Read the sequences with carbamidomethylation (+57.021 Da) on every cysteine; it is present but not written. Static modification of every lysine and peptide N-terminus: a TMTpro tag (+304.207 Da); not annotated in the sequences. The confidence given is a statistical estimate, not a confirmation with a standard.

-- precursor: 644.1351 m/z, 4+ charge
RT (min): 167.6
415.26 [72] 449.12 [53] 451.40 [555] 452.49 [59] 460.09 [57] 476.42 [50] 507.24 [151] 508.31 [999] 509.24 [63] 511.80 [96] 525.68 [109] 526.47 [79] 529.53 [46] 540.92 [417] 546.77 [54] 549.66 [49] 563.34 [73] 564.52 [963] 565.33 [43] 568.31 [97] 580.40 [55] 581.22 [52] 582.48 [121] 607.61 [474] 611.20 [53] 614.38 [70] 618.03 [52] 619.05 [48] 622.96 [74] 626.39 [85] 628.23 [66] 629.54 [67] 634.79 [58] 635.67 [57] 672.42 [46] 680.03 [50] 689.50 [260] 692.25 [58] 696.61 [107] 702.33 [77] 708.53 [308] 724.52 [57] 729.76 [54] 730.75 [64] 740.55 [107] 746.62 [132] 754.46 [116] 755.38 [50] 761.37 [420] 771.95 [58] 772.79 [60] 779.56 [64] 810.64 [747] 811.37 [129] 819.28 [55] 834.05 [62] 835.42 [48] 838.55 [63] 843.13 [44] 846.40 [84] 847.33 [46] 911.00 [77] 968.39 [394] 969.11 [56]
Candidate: KITVLLDEVAEDMGK [99%]
Mods: only the fixed ones
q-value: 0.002
Species: Homo sapiens
Residues whose order the peaks leave open: K1-L5, L6-D7
Annotation: 451.40 = y1 | 452.49 = y1 13C | 508.31 = y2 | 509.24 = y2 13C | 582.48 = b5++ | 696.61 = b7++ | 754.46 = y4 | 755.38 = y4 13C | 761.37 = b8++ | 810.64 = b9++ | 846.40 = b10++ | 968.39 = b12++

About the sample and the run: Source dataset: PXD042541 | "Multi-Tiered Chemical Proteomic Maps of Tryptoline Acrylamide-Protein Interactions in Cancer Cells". The sample was sourced from Homo sapiens. Human cancer cells treated with alkynylated stereoprobes; labelled proteins enriched and analysed by multiplexed chemoproteomic LC-MS/MS on Orbitrap Fusion/Eclipse. Conditions of this sample: strain: Ramos; material: cells. Digestion: trypsin. Fragmented using CID. Fragments were measured at unit resolution, so match them within 0.5 m/z.